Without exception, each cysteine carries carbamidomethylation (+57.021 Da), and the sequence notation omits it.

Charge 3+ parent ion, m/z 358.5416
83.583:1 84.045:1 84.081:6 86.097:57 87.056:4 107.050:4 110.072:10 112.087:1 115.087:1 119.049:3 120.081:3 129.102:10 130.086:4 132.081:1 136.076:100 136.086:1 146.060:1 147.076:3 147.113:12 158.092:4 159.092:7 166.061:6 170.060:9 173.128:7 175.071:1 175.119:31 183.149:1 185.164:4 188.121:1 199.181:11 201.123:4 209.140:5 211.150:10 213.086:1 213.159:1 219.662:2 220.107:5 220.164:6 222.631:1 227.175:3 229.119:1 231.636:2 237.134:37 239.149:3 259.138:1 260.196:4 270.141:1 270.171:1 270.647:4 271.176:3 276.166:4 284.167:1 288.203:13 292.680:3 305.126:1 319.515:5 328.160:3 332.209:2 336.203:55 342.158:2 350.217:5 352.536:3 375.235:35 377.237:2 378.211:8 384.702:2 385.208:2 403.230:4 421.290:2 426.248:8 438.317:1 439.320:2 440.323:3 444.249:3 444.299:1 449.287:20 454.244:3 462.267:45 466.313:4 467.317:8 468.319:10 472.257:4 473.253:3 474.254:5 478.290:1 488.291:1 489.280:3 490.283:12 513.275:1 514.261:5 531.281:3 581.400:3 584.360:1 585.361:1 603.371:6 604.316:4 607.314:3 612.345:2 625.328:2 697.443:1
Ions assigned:
mz,ion
175.119,y1
288.203,y2
375.235,y3
188.121,y3 2+
462.267,y4
231.636,y4 2+
625.328,y5
237.134,b2
336.203,b3
449.287,b4
612.345,b5
158.092,y1-NH3
271.176,y2-NH3
222.631,y4-H2O 2+
607.314,y5-H2O
384.702,b7-H2O 2+
209.140,a2
421.290,a4
352.536,precursor-H2O 3+
147.076,int(SS-CO)
173.128,int(SI-CO)
175.071,int(SS)
185.164,int(VL-CO)
201.123,int(SI)
213.159,int(VL)
350.217,int(HVL)
86.097,L/I immonium
110.072,H immonium
112.087,R-NH3 immonium
136.076,Y immonium
First choice: VHVLYSSIR (confident)
Elemental formula: C49H80N14O13 | Mass error: +0.0 ppm | Intensity explained: 63% | Bond coverage: 7 of 8 | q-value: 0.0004 | Taxon: Psylliodes chrysocephalus | Residues whose order the peaks leave open: V1-H2

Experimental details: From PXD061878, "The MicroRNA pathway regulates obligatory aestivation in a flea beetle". Organism: Psylliodes chrysocephalus. Experimental condition: material: whole body, adult females (pool of 4). Peptides were generated by digestion with trypsin. Mass spectrometer: Q Exactive. Fragmentation method: HCD.